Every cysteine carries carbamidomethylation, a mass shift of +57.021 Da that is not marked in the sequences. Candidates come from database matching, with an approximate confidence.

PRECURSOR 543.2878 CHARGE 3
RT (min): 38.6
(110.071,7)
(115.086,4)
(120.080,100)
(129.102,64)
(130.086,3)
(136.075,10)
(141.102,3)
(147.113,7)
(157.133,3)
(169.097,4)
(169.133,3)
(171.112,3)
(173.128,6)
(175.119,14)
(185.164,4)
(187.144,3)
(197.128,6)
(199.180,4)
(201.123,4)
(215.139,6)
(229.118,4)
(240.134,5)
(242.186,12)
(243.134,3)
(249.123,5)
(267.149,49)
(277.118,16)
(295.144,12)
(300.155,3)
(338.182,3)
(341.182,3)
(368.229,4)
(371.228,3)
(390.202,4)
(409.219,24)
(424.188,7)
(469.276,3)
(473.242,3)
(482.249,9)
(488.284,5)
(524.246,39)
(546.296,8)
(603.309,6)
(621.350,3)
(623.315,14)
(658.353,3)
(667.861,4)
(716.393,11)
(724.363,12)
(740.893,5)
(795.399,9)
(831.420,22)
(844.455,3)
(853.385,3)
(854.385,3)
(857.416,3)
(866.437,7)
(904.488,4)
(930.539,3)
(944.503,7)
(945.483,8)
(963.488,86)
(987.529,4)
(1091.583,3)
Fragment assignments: none made
Peptide call: none found

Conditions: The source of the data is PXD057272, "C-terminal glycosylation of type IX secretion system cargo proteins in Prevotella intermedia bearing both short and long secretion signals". The specimen is from Prevotella intermedia ATCC 25611 = DSM 20706. The sample: strain: ATCC 25611; medium: brain-heart infusion and tryptic soy broth with hemin, vitamin K and cysteine; time: 24 h growth. Cleavage enzyme: trypsin. These spectra were measured on Orbitrap Fusion Lumos.